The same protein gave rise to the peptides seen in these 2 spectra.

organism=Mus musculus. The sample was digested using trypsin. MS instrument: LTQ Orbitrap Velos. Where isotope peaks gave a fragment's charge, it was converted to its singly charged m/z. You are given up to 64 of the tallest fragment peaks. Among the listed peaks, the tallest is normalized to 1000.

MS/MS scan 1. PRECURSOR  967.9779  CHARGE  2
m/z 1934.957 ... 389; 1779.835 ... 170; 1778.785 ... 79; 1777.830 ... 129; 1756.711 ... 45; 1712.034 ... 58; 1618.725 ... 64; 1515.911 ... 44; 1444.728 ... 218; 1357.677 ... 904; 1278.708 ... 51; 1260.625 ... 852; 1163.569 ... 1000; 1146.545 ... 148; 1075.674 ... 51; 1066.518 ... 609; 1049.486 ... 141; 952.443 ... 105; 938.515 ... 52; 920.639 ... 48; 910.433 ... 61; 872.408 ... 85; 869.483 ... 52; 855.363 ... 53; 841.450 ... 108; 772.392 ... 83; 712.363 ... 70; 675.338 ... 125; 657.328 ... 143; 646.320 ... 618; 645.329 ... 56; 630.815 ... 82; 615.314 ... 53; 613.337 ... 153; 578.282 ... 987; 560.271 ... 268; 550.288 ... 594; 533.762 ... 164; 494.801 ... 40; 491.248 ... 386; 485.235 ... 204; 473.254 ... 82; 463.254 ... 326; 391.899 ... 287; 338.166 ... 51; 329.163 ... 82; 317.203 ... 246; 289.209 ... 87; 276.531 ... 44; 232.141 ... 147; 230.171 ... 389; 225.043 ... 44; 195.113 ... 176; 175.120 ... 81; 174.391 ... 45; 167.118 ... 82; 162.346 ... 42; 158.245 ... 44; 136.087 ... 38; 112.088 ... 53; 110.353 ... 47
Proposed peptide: (tmt)-SC(pam)SPPPPPPEPTSEGR, almost certain, 99%
Peak assignments: 112.09: immonium R-NH3 | 167.12: internal-PP-CO | 175.12: y1 | 195.11: internal-PP | 230.17: tag ion | 232.14: y2 | 289.21: a1 | 317.20: b1 | 463.25: a2 | 485.24: y9++ | 491.25: b2 | 533.76: y10++ | 550.29: a3 | 560.27: b3-H2O | 578.28: b3 | 615.31: internal-PPPPPE | 630.82: y12++ | 646.32: y6 | 657.33: b4-H2O | 675.34: b4 | 772.39: b5 | 872.41: y8 | 952.44: y9-NH3 | 1049.49: y10-NH3 | 1066.52: y10 | 1146.55: y11-NH3 | 1163.57: y11 | 1260.63: y12 | 1357.68: y13 | 1444.73: y14 | 1934.96: prec

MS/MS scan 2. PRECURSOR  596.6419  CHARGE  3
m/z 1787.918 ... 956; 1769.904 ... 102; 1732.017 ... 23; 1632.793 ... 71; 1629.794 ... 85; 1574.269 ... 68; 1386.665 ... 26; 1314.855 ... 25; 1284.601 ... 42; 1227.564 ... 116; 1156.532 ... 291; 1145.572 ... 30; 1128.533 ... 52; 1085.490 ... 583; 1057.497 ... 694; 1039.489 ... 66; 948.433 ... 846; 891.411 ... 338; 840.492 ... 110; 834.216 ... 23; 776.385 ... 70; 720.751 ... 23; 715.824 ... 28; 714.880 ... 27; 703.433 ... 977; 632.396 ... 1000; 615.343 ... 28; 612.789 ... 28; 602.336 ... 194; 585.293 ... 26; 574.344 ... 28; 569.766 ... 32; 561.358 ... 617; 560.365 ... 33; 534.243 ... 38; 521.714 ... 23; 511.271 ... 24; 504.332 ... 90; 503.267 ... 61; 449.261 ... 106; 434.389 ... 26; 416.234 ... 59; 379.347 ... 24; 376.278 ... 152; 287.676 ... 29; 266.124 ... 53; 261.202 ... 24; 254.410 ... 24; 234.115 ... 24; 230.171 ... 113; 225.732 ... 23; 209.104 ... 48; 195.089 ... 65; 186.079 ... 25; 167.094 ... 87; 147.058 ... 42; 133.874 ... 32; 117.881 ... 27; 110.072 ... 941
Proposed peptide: (tmt)-ADSVC(pam)DGHAAGQK(tmt), almost certain, 99%
Peak assignments: 110.07: immonium H | 167.09: internal-GH-CO | 195.09: internal-GH | 209.10: internal-HA | 230.17: tag ion | 266.12: internal-GHA | 376.28: y1 | 416.23: b2 | 449.26: y7++ | 503.27: b3 | 504.33: y2 | 534.24: b8-H2O++ | 561.36: y3 | 569.77: b9-H2O++ | 574.34: a4 | 602.34: b4 | 632.40: y4 | 703.43: y5 | 776.39: b5 | 840.49: y6 | 891.41: b6 | 948.43: b7 | 1057.50: a8 | 1085.49: b8 | 1128.53: a9 | 1156.53: b9 | 1227.56: b10 | 1284.60: b11 | 1787.92: prec

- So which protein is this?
  Breast carcinoma-amplified sequence 1 homolog (Bcas1, Q80YN3).

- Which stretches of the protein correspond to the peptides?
  ADSVCDGHAAGQK (314-326), SCSPPPPPPEPTSEGR (388-403).

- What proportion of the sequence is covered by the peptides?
  The sequence coverage is 29 of 633 residues, equal to 5%.